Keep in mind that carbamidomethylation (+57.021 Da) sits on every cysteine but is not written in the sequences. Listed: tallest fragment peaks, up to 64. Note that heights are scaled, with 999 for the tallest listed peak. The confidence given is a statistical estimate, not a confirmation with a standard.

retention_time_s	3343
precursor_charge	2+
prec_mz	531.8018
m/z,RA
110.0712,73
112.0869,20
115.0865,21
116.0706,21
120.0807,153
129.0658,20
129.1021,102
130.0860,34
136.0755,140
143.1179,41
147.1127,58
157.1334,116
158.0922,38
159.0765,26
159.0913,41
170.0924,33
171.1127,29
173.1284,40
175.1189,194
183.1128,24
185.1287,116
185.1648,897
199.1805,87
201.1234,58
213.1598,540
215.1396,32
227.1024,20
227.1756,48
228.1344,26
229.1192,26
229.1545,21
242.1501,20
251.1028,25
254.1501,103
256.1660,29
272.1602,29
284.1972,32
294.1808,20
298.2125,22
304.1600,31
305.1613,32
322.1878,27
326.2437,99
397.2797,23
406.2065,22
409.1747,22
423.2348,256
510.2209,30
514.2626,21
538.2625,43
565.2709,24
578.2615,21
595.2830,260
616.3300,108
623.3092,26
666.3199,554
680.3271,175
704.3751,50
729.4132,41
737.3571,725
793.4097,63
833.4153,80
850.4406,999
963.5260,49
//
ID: VILAAGDTFR (low) or VLLAAGDTFR (low) or VLIAAGDTFR (very low)
Mass alone cannot separate the I and L versions.
Measured neutral mass: 1061.589 Da
Labelled peaks, assuming the first:
mz,ion
175.1189,y1
322.1878,y2
423.2348,y3
538.2625,y4
595.2830,y5
666.3199,y6
737.3571,y7
850.4406,y8
963.5260,y9
213.1598,b2
326.2437,b3
397.2797,b4
158.0922,y1-NH3
305.1613,y2-NH3
406.2065,y3-NH3
578.2615,y5-NH3
833.4153,y8-NH3
185.1648,a2
129.0658,internal-AG
157.1334,internal-LA-CO
185.1287,internal-LA
199.1805,internal-IL-CO
227.1756,internal-IL
256.1660,internal-LAA
298.2125,internal-ILA
112.0869,immonium R-NH3
120.0807,immonium F

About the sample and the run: The sample was digested using trypsin. The instrument was Orbitrap Exploris 480, and the fragmentation method was HCD.